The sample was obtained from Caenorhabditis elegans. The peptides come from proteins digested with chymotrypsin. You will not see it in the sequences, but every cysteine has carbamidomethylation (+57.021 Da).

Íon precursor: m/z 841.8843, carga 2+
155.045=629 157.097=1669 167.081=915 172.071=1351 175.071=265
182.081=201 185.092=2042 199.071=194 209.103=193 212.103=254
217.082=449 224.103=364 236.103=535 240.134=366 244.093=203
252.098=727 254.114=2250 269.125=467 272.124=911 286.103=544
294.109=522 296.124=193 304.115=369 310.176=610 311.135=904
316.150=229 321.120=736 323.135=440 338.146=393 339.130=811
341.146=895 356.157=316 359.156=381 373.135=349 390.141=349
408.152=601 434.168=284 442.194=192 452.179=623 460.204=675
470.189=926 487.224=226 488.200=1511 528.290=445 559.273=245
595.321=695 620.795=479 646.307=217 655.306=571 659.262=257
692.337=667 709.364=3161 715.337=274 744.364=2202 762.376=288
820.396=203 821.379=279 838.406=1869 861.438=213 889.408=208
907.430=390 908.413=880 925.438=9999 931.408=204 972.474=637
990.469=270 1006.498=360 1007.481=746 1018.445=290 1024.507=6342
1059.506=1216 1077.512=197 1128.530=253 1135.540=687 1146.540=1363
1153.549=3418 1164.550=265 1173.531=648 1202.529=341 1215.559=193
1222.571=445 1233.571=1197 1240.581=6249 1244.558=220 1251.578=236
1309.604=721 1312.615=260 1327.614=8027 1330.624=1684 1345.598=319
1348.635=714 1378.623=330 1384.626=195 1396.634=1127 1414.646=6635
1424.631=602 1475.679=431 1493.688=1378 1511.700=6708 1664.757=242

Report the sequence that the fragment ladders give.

The neutral mass calculated from the precursor m/z 841.8843 and charge 2+ is 1681.754 Da.

y series from the C-terminal end, starting value H2O + H+ (19.018):
y1 182.081: +163.063 = Y
y2 310.176: +128.095 = K
y4 595.321: +285.145 = a gap consistent with E + R, or V + W
y5 709.364: +114.043 = N
y6 838.406: +129.042 = E
y7 925.438: +87.032 = S
y8 1024.507: +99.069 = V
y9 1153.549: +129.042 = E
y10 1240.581: +87.032 = S
y11 1327.614: +87.033 = S
y12 1414.646: +87.032 = S
y13 1511.700: +97.054 = P
The gap from the last y ion to the whole peptide (MH+) is 171.06, which corresponds to a gap consistent with G + N

b series, N-terminal end first, starting from the mass of a proton (1.007):
b2 172.071: +171.064 = a gap consistent with G + N
b3 269.125: +97.054 = P
b4 356.157: +87.032 = S
b? 659.262: +303.105 = a gap that this step does not resolve
b? 1244.558: +585.296 = a gap that this step does not resolve
From the final b ion to the full peptide (MH+, water subtracted): 420.19 = a gap that this step does not resolve

Given the precursor mass, the b ion at 1244.558 and the y ion at 595.321 break bonds that are 156.11 apart: R
Given the precursor mass, the b ion at 1244.558 and the y ion at 310.176 break bonds that are 129.03 apart: E

Putting the steps together: (171.064 Da)PSSSEVSENREKY. This is not a full sequence.

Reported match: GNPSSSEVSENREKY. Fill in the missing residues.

171.064 = GN (calculated 171.064)
The peptide's calculated mass is 1681.754 Da.

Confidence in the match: firm
What each peak is:
155.045,b(2)-NH3
157.097,internal PS-CO
167.081,internal PS-H2O
172.071,b(2)
175.071,internal SS
182.081,y(1)
185.092,internal PS
199.071,internal SE-H2O
212.103,internal NP
217.082,internal SE
244.093,internal EN
252.098,b(3)-NH3
254.114,internal PSS-H2O
269.125,b(3)
272.124,internal PSS
286.103,internal SSE-H2O
304.115,internal SSE
310.176,y(2)
316.150,internal SEV
338.146,b(4)-H2O
339.130,b(4)-NH3
356.157,b(4)
359.156,internal PSSS
487.224,internal SENR
488.200,internal PSSSE
528.290,internal NREK
595.321,y(4)
620.795,y(10)++
655.306,y(11)-H2O++
659.262,b(7)
692.337,y(5)-NH3
709.364,y(5)
820.396,y(6)-H2O
821.379,y(6)-NH3
838.406,y(6)
907.430,y(7)-H2O
908.413,y(7)-NH3
925.438,y(7)
1006.498,y(8)-H2O
1007.481,y(8)-NH3
1024.507,y(8)
1135.540,y(9)-H2O
1153.549,y(9)
1222.571,y(10)-H2O
1240.581,y(10)
1244.558,b(12)
1309.604,y(11)-H2O
1327.614,y(11)
1396.634,y(12)-H2O
1414.646,y(12)
1493.688,y(13)-H2O
1511.700,y(13)